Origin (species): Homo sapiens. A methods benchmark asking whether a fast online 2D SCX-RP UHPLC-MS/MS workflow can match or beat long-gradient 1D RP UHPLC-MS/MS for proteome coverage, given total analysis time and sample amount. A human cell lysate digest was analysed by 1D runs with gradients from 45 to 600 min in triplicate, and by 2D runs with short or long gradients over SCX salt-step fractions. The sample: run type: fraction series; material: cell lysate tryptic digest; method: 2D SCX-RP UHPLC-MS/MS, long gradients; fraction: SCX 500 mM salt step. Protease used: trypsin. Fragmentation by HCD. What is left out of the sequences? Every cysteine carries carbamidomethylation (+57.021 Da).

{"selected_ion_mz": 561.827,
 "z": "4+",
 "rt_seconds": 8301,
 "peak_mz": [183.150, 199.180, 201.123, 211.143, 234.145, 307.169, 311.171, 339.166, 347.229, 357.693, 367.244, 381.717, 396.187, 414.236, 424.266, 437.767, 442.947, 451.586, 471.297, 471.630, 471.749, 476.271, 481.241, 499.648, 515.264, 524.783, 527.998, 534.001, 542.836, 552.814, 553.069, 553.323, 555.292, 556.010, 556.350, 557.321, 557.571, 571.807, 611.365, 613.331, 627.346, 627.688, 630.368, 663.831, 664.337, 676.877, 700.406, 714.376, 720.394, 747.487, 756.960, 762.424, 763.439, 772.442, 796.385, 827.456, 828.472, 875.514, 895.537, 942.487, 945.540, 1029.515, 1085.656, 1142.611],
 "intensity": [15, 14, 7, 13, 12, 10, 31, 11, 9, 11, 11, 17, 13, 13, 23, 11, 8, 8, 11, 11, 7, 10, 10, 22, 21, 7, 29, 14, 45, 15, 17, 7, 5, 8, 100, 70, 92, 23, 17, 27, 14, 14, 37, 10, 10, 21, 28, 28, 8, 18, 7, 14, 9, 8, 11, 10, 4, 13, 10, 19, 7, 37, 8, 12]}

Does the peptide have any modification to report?
Yes, the peptide has deamidation on Q18.

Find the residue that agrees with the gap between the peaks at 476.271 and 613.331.
The residue matching the gap of 137.060 is histidine (H), residue mass 137.059.

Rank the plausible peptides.
QGGLGPIRIPLLSDLTHQ(+0.98)ISK
Certainty: 99%
Competing matches: nothing close

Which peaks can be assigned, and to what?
{"int. PI-CO": 183.150, "int. LS": 201.123, "int. PI": 211.143, "y2": 234.145, "y5^2": 307.169, "b4-NH3": 339.166, "y3": 347.229, "y6^2": 357.693, "int. PIR": 367.244, "b8-NH3^2": 381.717, "b5-NH3": 396.187, "y7^2": 414.236, "int. GPIR": 424.266, "b9-H2O^2": 437.767, "y12^3": 451.586, "y8^2": 471.749, "y4": 476.271, "int. LTHQ(+0.98)": 481.241, "y9^2": 515.264, "b11-H2O^2": 542.836, "precursor-H2O^4": 557.321, "precursor-NH3^4": 557.571, "y10^2": 571.807, "y16^3": 611.365, "y5": 613.331, "y17^3": 630.368, "y12^2": 676.877, "b14-H2O^2": 700.406, "y6": 714.376, "b8-NH3": 762.424, "y7": 827.456, "b9-NH3": 875.514, "y8": 942.487, "y9": 1029.515, "b11-NH3": 1085.656, "y10": 1142.611}

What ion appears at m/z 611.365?
m/z: 611.365 | Ion: y16^3 | Description: the last 16 residues (PIRIPLLSDLTHQISK), charge 3+

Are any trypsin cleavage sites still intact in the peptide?
The chain stayed uncut after R8, which makes 1.